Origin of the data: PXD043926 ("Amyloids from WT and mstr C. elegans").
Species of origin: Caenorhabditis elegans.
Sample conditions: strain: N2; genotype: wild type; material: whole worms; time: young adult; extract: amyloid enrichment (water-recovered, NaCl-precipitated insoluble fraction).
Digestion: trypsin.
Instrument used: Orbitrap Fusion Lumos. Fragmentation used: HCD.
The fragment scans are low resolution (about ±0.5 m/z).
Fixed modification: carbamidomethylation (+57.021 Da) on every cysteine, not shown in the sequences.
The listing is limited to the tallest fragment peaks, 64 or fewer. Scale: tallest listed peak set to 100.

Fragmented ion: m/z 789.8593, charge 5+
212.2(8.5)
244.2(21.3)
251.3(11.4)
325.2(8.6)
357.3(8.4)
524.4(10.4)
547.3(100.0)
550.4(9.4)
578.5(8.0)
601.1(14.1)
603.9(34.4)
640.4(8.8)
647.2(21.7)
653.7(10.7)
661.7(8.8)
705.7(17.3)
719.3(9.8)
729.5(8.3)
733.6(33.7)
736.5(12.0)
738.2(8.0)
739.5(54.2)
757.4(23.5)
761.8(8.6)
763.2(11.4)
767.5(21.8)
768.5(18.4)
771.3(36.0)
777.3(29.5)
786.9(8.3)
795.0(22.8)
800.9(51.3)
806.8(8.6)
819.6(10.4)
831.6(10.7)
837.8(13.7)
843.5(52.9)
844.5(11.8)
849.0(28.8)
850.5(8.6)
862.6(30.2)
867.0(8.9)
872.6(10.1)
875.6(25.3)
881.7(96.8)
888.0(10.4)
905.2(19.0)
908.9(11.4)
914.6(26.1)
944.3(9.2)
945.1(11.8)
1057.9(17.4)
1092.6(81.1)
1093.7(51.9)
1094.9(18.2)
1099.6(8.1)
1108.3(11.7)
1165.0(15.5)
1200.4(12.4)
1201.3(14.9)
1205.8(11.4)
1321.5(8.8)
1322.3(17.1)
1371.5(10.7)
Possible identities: {"HLQLAVRNDEELNKLLAGVTIAQGGVLPNIQAVLLPK": "99%"}
Elemental formula: C177H302N50O51
Monoisotopic mass: 3944.2575 Da
Intensity explained: 53%
Bond coverage: 15 of 36
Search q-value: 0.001
Observed mass: 3944.260 Da
Fragment annotation:
  244.2 y2
  251.3 b2
  357.3 y3
  524.4 b9^2
  547.3 y10^2
  640.4 y6
  705.7 b19^3
  739.5 b20^3
  800.9 b22^3
  843.5 y25^3 or b23^3
  862.6 b24^3
  881.7 y8
  914.6 b8-H2O or b26^3
  944.3 b16^2
  1057.9 b19^2
  1092.6 y10
  1093.7 y10 isotope
  1108.3 b20^2
  1165.0 b21^2
  1200.4 b22^2
  1205.8 y11
  1321.5 b25^2